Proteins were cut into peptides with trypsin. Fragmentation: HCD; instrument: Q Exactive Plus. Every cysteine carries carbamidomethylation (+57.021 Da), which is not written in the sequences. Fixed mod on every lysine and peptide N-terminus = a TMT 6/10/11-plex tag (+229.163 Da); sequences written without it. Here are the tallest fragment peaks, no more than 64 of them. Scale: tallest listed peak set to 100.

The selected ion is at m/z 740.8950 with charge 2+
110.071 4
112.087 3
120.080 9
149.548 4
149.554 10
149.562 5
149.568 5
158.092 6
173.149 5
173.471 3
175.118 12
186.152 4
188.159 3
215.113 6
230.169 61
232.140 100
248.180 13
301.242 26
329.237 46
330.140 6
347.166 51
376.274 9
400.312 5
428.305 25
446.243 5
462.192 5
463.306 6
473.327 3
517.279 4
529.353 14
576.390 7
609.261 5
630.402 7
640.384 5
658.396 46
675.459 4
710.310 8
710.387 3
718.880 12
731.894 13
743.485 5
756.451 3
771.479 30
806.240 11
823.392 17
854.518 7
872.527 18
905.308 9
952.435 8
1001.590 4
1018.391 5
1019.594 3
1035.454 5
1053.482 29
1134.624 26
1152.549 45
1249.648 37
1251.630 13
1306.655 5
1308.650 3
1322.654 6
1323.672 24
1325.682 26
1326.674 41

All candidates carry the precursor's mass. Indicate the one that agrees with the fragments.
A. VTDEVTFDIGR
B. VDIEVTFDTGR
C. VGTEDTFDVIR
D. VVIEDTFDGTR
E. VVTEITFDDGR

The answer is E, VVTEITFDDGR.

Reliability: almost certain, 99%
Identified fragments: 175.118 is y_1; 232.140 is y_2; 347.166 is y_3; 462.192 is y_4; 609.261 is y_5; 710.310 is y_6; 823.392 is y_7; 952.435 is y_8; 1053.482 is y_9; 1152.549 is y_10; 329.237 is b_1; 428.305 is b_2; 529.353 is b_3; 658.396 is b_4; 771.479 is b_5; 872.527 is b_6; 1019.594 is b_7; 1134.624 is b_8; 1249.648 is b_9; 158.092 is y_1-NH3; 215.113 is y_2-NH3; 330.140 is y_3-NH3; 640.384 is b_4-H2O; 854.518 is b_6-H2O; 1001.590 is b_7-H2O; 301.242 is a_1; 400.312 is a_2; 630.402 is a_4; 743.485 is a_5; 731.894 is parent-H2O++; 112.087 is R-NH3 immonium; 120.080 is F immonium; 230.169 is whole tag